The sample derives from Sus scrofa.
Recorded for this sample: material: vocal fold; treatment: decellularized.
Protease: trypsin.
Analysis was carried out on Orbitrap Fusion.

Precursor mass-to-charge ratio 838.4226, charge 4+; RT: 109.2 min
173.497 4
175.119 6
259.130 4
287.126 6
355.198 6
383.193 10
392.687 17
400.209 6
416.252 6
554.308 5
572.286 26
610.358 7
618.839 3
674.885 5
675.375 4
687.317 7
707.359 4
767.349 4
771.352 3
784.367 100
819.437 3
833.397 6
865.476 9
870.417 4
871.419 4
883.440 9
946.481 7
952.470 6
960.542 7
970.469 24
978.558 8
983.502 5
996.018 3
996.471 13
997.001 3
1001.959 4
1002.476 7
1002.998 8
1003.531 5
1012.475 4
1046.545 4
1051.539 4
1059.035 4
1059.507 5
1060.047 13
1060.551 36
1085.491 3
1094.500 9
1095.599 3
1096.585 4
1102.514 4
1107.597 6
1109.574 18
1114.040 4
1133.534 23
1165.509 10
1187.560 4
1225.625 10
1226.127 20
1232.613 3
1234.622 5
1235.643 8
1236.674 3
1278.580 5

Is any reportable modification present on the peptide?
No, none to report.

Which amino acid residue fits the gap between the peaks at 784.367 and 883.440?
Difference 99.073, in line with valine (V) (residue mass 99.068).

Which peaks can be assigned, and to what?
175.119 is y1 +R | 572.286 is y4 +SYF | 687.317 is y5 +D | 784.367 is y6 +P | 392.687 is y6(2+) | 883.440 is y7 +V | 970.469 is y8 +S | 1133.534 is y9 +Y | 1232.613 is y10 +V | 1001.959 is y16(2+) | 610.358 is b6 | 865.476 is b9 +PSA | 978.558 is b10 +L | 1107.597 is b11 +E | 554.308 is b11(2+) | 1235.643 is b12 +Q | 674.885 is b13(2+) +L | 1060.047 is b19(2+) | 1109.574 is b20(2+) +V | 1234.622 is b22(2+) +YS | 1059.507 is b28(3+) | 767.349 is y6-17 | 952.470 is y8-18 | 1114.040 is y18-17(2+) | 960.542 is b10-18 | 1051.539 is b19-17(2+) | 1225.625 is b22-18(2+) | 1226.127 is b22-17(2+) | 355.198 is internal-GLPS | 383.193 is internal-PDGL

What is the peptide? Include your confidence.
KVPDGLPSALEQLYLEHNNVYSVPDSYFR, probability 0.99

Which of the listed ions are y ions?
y1, y4, y5, y6, y7, y8, y9, y10 and y16.

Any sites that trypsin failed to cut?
1 altogether: after K1.

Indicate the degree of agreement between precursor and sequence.
m/z calculated: 838.4228. Resulting error: -0.2 ppm.